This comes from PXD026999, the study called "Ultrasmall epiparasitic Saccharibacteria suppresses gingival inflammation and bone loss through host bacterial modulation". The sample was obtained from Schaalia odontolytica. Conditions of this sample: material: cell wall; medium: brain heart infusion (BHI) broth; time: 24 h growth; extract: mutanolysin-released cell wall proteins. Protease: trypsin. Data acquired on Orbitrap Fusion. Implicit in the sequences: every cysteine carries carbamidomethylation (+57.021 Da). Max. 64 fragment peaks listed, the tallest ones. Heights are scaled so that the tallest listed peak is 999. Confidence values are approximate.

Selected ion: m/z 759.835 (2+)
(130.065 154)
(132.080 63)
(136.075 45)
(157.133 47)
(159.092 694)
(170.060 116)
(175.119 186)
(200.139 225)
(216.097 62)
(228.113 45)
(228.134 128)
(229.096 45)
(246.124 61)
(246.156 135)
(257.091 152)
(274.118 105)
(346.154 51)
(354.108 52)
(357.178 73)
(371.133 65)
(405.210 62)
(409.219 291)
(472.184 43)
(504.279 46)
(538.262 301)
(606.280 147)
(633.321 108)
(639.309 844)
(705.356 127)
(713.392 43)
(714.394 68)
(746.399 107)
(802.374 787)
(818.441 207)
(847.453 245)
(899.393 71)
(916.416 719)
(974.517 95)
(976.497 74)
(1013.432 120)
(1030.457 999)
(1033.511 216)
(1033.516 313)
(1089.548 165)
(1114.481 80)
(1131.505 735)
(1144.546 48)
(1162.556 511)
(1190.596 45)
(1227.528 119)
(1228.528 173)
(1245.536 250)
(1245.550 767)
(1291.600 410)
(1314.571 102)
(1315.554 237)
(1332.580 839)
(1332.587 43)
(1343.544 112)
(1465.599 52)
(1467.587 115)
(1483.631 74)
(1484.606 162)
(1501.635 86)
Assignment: WSNTNNYTEYAR
Probability: 99%
Modified residues: none
Calculated monoisotopic mass: 1517.6535 Da
Intensity explained: 63%
Backbone bonds with an ion: 11 of 11
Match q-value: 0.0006
Specificity: one end was not made by the enzyme
Residues the ladder does not order: none
Fragment matches:
(130.065 154) = ?
(132.080 63) = ?
(136.075 45) = imm Y
(157.133 47) = ?
(159.092 694) = imm W
(170.060 116) = ?
(175.119 186) = y1+
(200.139 225) = ?
(216.097 62) = internal-NT
(228.113 45) = ?
(228.134 128) = ?
(229.096 45) = ?
(246.124 61) = a2+
(246.156 135) = y2+
(257.091 152) = ?
(274.118 105) = b2+
(346.154 51) = ?
(354.108 52) = ?
(357.178 73) = ?
(371.133 65) = b3-NH3+
(405.210 62) = ?
(409.219 291) = y3+
(472.184 43) = b4-NH3+
(504.279 46) = ?
(538.262 301) = y4+
(606.280 147) = ?
(633.321 108) = ?
(639.309 844) = y5+
(705.356 127) = ?
(713.392 43) = ?
(714.394 68) = ?
(746.399 107) = ?
(802.374 787) = y6+
(818.441 207) = ?
(847.453 245) = ?
(899.393 71) = y7-NH3+
(916.416 719) = y7+
(974.517 95) = ?
(976.497 74) = ?
(1013.432 120) = y8-NH3+
(1030.457 999) = y8+
(1033.511 216) = ?
(1033.516 313) = ?
(1089.548 165) = ?
(1114.481 80) = y9-NH3+
(1131.505 735) = y9+
(1144.546 48) = ?
(1162.556 511) = ?
(1190.596 45) = ?
(1227.528 119) = y10-H2O+
(1228.528 173) = y10-NH3+
(1245.536 250) = ?
(1245.550 767) = y10+
(1291.600 410) = ?
(1314.571 102) = y11-H2O+
(1315.554 237) = y11-NH3+
(1332.580 839) = y11+
(1332.587 43) = ?
(1343.544 112) = ?
(1465.599 52) = ?
(1467.587 115) = ?
(1483.631 74) = ?
(1484.606 162) = ?
(1501.635 86) = ?